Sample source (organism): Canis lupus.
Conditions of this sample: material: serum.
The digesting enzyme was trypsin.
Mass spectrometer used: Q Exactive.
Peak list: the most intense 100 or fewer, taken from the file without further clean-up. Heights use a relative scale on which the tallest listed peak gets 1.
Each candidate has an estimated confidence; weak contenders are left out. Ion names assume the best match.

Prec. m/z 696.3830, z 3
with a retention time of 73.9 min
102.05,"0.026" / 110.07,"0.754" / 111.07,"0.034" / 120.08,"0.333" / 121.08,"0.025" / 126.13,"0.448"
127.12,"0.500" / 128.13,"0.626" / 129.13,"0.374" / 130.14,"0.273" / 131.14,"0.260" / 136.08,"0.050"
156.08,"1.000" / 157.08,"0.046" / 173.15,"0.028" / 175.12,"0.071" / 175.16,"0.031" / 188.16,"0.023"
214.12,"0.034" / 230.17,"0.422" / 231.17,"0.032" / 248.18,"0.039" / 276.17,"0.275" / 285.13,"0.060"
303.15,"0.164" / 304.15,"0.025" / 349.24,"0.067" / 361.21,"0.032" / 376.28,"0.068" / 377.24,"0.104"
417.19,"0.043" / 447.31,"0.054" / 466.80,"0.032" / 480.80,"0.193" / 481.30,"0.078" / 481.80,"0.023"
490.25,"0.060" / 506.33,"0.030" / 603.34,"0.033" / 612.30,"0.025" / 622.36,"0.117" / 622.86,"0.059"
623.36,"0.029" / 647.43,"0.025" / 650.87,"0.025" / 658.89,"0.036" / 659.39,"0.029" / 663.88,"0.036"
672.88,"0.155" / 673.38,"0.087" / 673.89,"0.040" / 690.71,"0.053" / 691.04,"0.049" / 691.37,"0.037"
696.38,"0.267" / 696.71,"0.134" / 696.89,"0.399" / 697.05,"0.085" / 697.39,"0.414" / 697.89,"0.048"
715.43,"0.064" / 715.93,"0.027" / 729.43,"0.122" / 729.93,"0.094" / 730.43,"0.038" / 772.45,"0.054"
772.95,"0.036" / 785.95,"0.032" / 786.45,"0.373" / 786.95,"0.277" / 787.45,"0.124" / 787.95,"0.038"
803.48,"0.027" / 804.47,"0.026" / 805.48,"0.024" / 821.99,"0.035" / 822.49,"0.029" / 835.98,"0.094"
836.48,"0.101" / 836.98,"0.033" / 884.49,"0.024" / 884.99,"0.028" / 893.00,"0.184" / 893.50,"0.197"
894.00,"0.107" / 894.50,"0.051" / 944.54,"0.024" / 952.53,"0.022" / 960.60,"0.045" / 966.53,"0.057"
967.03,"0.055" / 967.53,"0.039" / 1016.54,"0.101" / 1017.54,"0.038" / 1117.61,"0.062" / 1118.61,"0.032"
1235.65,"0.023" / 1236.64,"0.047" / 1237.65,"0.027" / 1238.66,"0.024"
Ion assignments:
156.08 y1+
110.07 imm H
128.13 reporter ion
127.12 reporter ion
126.13 reporter ion
230.17 intact tag
129.13 reporter ion
786.45 b10++
120.08 imm F
786.95 b10++ M+1
130.14 reporter ion
696.38 precursor+++
131.14 reporter ion
893.50 b12++ M+1
480.80 b4++
893.00 b12++
303.15 y2+
672.88 b8++
696.71 precursor+++ M+1
787.45 b10++ M+2
729.43 b9++
622.36 b7++
894.00 b12++ M+2
836.48 b11++ M+1
729.93 b9++ M+1
835.98 b11++
673.38 b8++ M+1
697.05 precursor+++ M+2
481.30 b4++ M+1
285.13 y2-H2O+
490.25 b2+
622.86 b7++ M+1
966.53 b13++
967.03 b13++ M+1
690.71 precursor-NH3+++
894.50 b12++ M+3
691.04 precursor-NH3+++ M+1
157.08 y1+ M+1
960.60 b4+
417.19 y3+
673.89 b8++ M+2
967.53 b13++ M+2
730.43 b9++ M+2
787.95 b10++ M+3
691.37 precursor-NH3+++ M+2
663.88 b8-H2O++
214.12 internal NV
111.07 imm H M+1
603.34 b3+
836.98 b11++ M+2
231.17 intact tag M+1
361.21 b1+
623.36 b7++ M+2
884.99 b12-NH3++ M+1
102.05 imm E
121.08 imm F M+1
612.30 internal PGETLN
304.15 y2+ M+1
884.49 b12-NH3++
481.80 b4++ M+2
Leading candidate: (tmt)-MELK(tmt)PGETLNVNFH
Probability correct: 0.99
Not ruled out: none close
Modified residues: a TMT 6/10/11-plex tag on the N-terminus and a TMT 6/10/11-plex tag on K4
Molecular formula: C88[13C]8H153N21[15N]2O26S
Error: -0.7 ppm
Source protein: Complement C3 (C3, A0A8C0NYP3)
Organism: Canis lupus
Measured neutral mass: 2086.127 Da